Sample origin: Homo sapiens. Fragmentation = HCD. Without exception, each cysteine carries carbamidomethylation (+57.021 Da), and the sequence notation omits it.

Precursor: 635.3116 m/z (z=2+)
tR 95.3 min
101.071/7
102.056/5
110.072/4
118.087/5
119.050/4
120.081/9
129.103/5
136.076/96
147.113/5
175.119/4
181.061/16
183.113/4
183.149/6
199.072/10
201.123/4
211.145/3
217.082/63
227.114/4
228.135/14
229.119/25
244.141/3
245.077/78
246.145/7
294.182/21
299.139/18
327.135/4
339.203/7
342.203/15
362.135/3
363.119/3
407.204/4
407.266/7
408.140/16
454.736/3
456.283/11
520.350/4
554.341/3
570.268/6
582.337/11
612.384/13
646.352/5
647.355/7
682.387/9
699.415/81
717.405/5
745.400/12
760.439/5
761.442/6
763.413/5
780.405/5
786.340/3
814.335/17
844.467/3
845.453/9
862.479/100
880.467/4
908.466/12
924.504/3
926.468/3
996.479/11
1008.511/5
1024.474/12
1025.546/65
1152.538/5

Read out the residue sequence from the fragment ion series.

Precursor at m/z 635.3116 and 2+, hence neutral mass 1268.609 Da.

y series from the C-terminal end, starting value H2O + H+ (19.018):
y1 118.087: +99.069 = V
y2 246.145: +128.058 = Q
y4 456.283: +210.138 = a gap that could be L/I + P
y5 612.384: +156.101 = R
y6 699.415: +87.031 = S
y7 862.479: +163.064 = Y
y8 1025.546: +163.067 = Y
What remains between the final y ion and the whole peptide (MH+)? 244.07 = a gap that could be D + E, or M(+15.99) + P

The b-ion series, read from the N-terminus, with a start of 1.007 (one proton):
b2 245.077: +244.070 = a gap that could be D + E, or M(+15.99) + P
b3 408.140: +163.063 = Y
b? 814.335: +406.195 = an unread stretch
b? 1024.474: +210.139 = a gap that could be L/I + P
b? 1152.538: +128.064 = Q
Final b -> MH+ less water: 99.07 = V

So far the sequence reads <gap 244.070>YYSR<gap 210.139>QV, with masses in place of the unread parts.

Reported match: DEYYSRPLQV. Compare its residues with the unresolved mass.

DE weighs 244.070, for the gap of 244.070.
PL weighs 210.137, for the gap of 210.139.
Whole peptide: calculated 1268.604 Da, measured 1268.609.

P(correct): 99%
Annotated peaks:
y7 862.479
immonium Y 136.076
y6 699.415
b2 245.077
y8 1025.546
a2 217.082
y2-NH3 229.119
int(YY-CO) 299.139
b6 814.335
b3 408.140
y3-NH3 342.203
y2-H2O 228.135
y5 612.384
b8 1024.474
y4 456.283
a8 996.479
y7-NH3 845.453
y6-NH3 682.387
y2 246.145
immonium Q 101.071
int(PLQ) 339.203
int(YYSR) 570.268
int(PL-CO) 183.149
y8-NH3 1008.511
immonium E 102.056
b9 1152.538
y1 118.087
int(YSR) 407.204
int(YY) 327.135
a6 786.340
int(PL) 211.145
y7-H2O 844.467
int(SR) 244.141